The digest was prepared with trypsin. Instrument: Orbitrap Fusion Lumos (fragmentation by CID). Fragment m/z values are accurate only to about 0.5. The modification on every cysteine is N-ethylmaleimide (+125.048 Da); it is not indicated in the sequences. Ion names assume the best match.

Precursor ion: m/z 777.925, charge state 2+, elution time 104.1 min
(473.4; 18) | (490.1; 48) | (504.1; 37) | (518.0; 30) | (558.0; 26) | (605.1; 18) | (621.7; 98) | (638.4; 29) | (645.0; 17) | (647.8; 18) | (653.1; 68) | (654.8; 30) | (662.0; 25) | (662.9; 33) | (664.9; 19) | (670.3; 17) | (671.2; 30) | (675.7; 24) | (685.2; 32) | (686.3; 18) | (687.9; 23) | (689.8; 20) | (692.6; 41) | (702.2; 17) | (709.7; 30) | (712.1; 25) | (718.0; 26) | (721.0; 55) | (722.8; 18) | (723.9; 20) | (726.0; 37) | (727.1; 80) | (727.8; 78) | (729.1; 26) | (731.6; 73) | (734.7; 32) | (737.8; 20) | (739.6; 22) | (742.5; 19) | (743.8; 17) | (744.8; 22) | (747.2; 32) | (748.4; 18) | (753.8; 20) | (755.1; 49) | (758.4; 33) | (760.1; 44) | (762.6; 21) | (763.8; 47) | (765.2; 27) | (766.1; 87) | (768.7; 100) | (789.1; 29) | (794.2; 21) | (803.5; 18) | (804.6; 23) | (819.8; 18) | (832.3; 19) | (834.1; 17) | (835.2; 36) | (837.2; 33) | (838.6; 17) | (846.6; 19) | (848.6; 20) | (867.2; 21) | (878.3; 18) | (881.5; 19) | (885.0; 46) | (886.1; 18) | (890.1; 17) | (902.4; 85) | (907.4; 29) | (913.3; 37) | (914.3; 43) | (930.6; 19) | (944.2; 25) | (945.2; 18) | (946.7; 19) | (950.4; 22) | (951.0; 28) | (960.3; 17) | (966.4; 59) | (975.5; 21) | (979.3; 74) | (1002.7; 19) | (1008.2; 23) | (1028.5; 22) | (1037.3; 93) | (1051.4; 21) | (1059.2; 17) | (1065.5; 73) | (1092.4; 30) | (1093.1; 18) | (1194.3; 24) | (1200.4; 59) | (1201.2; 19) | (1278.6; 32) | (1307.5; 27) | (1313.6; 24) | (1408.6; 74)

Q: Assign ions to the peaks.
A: 490.1 -> y4 | 653.1 -> y5 +Y | 966.4 -> y8 +EAI | 1037.3 -> y9 +A | 1200.4 -> y10 +Y | 1313.6 -> y11 +I | 742.5 -> y13^2 +AV | 902.4 -> b9 | 1065.5 -> b10 +Y | 1307.5 -> b12 +EL | 1408.6 -> b13 +T | 768.7 -> precursor-H2O^2 | 1201.2 -> y10 13C

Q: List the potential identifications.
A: AAVIYAEAIYELTK
Match probability: 99%
Alternative assignments: none

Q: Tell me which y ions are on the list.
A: y4, y5, y8, y9, y10, y11 and y13.

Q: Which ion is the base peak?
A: The peak at m/z 768.7 is precursor-H2O^2: the whole peptide after loss of water.

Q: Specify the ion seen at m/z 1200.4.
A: m/z 1200.4 is due to y10, that is, the last 10 residues (YAEAIYELTK), charge 1+.